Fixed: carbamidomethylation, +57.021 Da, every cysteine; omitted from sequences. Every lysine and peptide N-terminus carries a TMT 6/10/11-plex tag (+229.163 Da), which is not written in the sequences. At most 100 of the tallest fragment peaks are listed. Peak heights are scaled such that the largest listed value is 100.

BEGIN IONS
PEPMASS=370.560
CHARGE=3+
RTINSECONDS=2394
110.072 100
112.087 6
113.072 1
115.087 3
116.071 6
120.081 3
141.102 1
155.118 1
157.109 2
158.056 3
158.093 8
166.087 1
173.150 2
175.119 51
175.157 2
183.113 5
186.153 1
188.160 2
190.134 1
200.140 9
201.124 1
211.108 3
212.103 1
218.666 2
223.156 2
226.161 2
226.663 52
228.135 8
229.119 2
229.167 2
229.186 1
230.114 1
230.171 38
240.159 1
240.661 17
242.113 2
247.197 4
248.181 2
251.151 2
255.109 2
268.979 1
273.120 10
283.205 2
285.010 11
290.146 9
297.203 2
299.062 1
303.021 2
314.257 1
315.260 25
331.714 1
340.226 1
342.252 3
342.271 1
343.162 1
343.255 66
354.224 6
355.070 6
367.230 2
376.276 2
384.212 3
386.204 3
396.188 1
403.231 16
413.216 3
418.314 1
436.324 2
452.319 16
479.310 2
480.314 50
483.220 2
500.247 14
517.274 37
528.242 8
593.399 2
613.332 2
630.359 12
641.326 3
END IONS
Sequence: LHLNLDR
Reliability: almost certain
Elemental formula: C46[13C]4H85N14[15N]O13 | Theoretical neutral mass: 1108.6556 Da | Matched intensity: 76% | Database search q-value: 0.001 | Protein: RNA-binding protein 8A (RBM8A, A0A669FAD3) | Protein's organism: Oreochromis niloticus | Cleavage: one end was not made by the enzyme | Residues whose order the peaks leave open: none
Marked peaks: 175.119 [y1] | 290.146 [y2] | 403.231 [y3] | 517.274 [y4] | 630.359 [y5] | 384.212 [y6^2] | 343.255 [b1] | 480.314 [b2] | 240.661 [b2^2] | 593.399 [b3] | 297.203 [b3^2] | 354.224 [b4^2] | 157.109 [y1-H2O] | 158.093 [y1-NH3] | 273.120 [y2-NH3] | 386.204 [y3-NH3] | 500.247 [y4-NH3] | 613.332 [y5-NH3] | 315.260 [a1] | 452.319 [a2] | 200.140 [int. LN-CO] | 201.124 [int. LD-CO] | 223.156 [int. HL-CO] | 228.135 [int. LN] | 229.119 [int. LD] | 251.151 [int. HL] | 343.162 [int. NLD] | 110.072 [immonium H] | 112.087 [immonium R-NH3] | 230.171 [tag ion]

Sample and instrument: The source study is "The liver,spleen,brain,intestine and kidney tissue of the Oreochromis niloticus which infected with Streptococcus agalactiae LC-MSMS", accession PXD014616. The sample was obtained from Oreochromis niloticus niloticus. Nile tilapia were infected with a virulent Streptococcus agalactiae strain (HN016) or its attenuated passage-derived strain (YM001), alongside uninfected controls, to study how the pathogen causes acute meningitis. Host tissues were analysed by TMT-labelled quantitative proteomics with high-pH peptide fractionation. Sample details: fraction: 5. The peptides result from digestion with trypsin. The peptide ions were fragmented by HCD; the mass spectrometer was Q Exactive.